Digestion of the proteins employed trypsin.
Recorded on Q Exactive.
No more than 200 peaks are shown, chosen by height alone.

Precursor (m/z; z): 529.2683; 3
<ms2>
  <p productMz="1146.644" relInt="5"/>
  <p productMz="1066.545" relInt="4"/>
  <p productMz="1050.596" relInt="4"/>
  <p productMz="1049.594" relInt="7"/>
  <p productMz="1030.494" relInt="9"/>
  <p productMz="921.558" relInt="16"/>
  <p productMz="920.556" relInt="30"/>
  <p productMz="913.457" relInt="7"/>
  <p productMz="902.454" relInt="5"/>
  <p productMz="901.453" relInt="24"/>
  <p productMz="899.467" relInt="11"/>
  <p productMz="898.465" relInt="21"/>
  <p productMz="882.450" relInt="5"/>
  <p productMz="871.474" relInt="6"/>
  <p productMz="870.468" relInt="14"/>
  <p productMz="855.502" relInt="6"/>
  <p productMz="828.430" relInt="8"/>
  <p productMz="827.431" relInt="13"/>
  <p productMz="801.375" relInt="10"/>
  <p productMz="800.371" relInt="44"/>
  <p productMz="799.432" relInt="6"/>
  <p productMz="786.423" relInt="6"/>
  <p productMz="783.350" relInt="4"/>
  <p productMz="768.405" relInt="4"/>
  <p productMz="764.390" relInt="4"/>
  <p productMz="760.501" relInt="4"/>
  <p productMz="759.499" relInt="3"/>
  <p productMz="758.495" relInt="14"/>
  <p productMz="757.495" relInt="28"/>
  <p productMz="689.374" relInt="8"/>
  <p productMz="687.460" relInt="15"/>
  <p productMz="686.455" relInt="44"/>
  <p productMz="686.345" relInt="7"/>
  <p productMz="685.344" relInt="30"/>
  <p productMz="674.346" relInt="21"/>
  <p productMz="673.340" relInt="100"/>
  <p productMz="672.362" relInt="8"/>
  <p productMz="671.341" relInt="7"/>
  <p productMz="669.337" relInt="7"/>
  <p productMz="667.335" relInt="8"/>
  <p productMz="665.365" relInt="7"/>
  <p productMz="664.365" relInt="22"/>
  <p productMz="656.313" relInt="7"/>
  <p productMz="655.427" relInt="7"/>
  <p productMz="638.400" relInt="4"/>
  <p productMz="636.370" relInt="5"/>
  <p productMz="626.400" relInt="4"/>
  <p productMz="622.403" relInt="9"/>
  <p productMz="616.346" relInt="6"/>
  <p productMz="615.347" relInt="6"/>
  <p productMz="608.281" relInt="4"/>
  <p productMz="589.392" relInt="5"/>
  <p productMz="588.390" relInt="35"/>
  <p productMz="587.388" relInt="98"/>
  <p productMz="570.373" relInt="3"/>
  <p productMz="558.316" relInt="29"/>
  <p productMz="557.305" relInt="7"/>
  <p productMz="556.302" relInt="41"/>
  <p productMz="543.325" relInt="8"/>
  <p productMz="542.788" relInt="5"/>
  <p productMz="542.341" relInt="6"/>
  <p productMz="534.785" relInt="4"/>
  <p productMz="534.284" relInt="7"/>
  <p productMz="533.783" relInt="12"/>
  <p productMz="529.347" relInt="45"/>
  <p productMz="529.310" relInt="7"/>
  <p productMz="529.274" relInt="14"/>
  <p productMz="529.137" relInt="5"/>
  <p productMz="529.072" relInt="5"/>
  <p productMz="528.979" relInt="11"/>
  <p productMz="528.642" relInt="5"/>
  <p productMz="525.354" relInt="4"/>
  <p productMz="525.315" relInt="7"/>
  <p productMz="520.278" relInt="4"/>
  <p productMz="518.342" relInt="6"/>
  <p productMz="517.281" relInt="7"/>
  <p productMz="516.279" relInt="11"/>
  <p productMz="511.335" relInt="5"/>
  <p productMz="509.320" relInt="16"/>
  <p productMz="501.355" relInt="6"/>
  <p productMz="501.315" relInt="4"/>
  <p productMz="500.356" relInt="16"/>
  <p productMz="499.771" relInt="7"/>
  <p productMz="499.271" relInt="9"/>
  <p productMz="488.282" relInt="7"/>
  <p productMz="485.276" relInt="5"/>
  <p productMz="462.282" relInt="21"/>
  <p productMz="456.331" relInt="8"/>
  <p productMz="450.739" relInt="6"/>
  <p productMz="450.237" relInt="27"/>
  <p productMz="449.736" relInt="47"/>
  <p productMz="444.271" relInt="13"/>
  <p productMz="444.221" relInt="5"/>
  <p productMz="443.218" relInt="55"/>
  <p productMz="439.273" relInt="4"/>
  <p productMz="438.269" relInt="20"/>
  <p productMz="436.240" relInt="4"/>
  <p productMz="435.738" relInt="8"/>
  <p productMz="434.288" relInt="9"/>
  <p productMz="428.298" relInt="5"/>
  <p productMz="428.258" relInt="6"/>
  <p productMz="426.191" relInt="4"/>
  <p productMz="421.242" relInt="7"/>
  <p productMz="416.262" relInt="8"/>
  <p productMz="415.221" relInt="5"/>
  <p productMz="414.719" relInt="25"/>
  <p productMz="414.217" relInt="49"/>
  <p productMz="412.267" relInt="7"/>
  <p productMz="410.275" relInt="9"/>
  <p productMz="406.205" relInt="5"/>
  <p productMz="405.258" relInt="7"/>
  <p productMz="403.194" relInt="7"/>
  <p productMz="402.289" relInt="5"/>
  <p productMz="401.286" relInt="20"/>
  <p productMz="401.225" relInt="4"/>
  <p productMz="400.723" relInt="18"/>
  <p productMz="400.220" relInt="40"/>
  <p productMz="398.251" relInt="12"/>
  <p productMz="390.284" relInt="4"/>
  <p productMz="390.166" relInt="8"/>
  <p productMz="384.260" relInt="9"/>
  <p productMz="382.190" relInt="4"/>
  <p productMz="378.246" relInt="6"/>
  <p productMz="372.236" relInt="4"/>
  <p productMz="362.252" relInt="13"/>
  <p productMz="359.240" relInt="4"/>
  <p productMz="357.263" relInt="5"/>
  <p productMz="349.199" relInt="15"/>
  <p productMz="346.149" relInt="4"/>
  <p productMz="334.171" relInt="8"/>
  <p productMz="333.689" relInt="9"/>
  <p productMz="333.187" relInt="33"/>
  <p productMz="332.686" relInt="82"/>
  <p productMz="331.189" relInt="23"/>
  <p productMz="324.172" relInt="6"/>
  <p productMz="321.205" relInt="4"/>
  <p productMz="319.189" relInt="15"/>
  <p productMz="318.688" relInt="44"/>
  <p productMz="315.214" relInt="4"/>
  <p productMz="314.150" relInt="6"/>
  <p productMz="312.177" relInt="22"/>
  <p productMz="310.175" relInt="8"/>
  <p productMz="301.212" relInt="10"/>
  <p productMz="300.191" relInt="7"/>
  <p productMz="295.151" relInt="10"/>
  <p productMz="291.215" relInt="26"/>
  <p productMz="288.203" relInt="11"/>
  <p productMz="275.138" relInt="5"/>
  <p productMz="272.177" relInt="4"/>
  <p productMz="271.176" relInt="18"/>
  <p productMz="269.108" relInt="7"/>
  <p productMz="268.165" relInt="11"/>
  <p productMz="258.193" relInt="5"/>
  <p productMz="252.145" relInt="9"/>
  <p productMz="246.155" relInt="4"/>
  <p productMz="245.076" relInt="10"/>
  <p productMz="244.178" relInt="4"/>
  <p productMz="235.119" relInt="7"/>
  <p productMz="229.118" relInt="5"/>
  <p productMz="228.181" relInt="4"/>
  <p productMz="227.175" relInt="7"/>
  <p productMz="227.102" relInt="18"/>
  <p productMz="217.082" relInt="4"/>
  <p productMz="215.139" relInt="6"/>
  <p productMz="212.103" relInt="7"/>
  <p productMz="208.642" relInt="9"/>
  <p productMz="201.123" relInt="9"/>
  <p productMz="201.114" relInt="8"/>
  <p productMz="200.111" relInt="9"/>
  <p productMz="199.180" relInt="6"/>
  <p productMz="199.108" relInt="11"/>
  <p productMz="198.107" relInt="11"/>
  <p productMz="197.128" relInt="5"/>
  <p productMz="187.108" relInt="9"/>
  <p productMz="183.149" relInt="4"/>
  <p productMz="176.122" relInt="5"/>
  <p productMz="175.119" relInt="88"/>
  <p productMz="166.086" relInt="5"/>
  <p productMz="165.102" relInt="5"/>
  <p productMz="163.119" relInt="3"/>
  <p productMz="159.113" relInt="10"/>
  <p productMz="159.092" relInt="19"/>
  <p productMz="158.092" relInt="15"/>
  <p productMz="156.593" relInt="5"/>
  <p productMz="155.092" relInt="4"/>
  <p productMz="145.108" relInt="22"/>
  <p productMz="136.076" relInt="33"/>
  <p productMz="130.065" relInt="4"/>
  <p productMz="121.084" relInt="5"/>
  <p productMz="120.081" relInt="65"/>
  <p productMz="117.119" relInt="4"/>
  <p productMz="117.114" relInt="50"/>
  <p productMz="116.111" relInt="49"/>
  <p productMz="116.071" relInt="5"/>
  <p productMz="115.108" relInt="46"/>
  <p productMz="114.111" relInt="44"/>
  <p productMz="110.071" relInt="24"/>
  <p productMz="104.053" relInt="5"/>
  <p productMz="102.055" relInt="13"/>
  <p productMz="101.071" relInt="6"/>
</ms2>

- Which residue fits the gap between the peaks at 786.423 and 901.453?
  The observed gap, 115.030, agrees with the residue mass of aspartate (D), 115.027.

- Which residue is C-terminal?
  R, that is, arginine.

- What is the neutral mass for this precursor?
  1584.783 Da, i.e. (m/z − 1.00728) × 3.

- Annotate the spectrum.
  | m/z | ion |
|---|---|
| 175.119 | y1 +R |
| 312.177 | y2 +H |
| 156.593 | y2(2+) |
| 443.218 | y3 +M |
| 556.302 | y4 +L |
| 685.344 | y5 +E |
| 800.371 | y6 +D |
| 913.457 | y7 +L |
| 331.189 | b1 +[+144.1021]-W |
| 444.271 | b2 +L |
| 558.316 | b3 +N |
| 673.340 | b4 +D |
| 786.423 | b5 +L |
| 901.453 | b6 +D |
| 1030.494 | b7 +E |
| 158.092 | y1-NH3 |
| 295.151 | y2-NH3 |
| 426.191 | y3-NH3 |
| 667.335 | y5-H2O |
| 334.171 | y5-H2O(2+) |
| 783.350 | y6-NH3 |
| 656.313 | b4-NH3 |
| 382.190 | int LMH |
| 102.055 | Imm-E |
| 104.053 | Imm-M |
| 110.071 | Imm-H |
| 159.092 | Imm-W |
| 145.108 | tag ion |
| 114.111 | reporter |
| 115.108 | reporter |
| 116.111 | reporter |
| 117.114 | reporter |
| 117.119 | reporter |
| 176.122 | y1 iso1 |
| 444.221 | y3 iso1 |
| 557.305 | y4 iso1 |
| 674.346 | b4 iso1 |
| 686.345 | y5 iso1 |
| 801.375 | y6 iso1 |
| 902.454 | b6 iso1 |

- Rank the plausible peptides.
  [+144.1021]-WLNDLDELMHR
Estimated probability: 0.99

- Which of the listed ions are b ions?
  b1, b2, b3, b4, b5, b6 and b7.

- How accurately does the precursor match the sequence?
  The error is -0.6 ppm relative to the theoretical m/z of 529.2686.

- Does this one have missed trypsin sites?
  There are none.

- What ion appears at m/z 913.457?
  The peak at m/z 913.457 comes from y7, that is, the last 7 residues (LDELMHR), charge 1+.